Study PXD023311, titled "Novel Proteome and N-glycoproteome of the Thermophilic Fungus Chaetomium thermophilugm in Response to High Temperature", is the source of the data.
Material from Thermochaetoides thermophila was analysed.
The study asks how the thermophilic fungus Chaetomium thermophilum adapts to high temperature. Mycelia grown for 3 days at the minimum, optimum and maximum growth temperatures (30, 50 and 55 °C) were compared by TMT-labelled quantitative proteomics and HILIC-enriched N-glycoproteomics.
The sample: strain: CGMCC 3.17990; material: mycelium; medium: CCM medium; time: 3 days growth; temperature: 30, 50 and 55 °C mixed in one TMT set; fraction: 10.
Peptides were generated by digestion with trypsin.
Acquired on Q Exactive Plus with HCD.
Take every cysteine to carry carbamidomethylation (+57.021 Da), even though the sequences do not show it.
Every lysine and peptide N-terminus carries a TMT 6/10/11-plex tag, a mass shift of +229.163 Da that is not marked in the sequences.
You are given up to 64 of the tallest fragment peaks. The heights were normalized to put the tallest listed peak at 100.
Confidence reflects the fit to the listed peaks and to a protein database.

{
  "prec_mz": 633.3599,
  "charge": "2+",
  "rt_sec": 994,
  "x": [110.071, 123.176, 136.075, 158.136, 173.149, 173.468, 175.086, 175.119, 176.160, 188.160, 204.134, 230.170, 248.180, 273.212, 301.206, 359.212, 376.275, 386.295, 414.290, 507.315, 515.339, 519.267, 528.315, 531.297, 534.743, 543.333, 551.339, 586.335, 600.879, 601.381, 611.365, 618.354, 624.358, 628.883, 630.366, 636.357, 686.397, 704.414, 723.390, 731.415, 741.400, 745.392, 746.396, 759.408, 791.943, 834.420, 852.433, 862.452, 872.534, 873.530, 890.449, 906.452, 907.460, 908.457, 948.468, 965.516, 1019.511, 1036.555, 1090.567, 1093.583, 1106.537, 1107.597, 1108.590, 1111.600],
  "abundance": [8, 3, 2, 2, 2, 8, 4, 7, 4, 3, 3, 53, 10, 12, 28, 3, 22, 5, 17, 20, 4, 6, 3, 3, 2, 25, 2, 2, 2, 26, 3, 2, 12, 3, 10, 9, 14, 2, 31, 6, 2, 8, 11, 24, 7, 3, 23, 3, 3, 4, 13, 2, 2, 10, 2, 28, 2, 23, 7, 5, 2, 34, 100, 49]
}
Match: ALESEMK
Confidence in the match: 0.99
Other contenders: none
Formula: C49[13C]8H98N10[15N]2O17S | Monoisotopic mass: 1264.7103 Da | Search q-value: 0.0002
Fragment assignments: 376.275: y1; 507.315: y2; 636.357: y3; 723.390: y4; 852.433: y5; 965.516: y6; 301.206: b1; 414.290: b2; 543.333: b3; 630.366: b4; 759.408: b5; 890.449: b6; 834.420: y5-H2O; 741.400: b5-H2O; 273.212: a1; 386.295: a2; 515.339: a3; 731.415: a5; 862.452: a6; 624.358: prec-H2O²⁺; 230.170: cleaved tag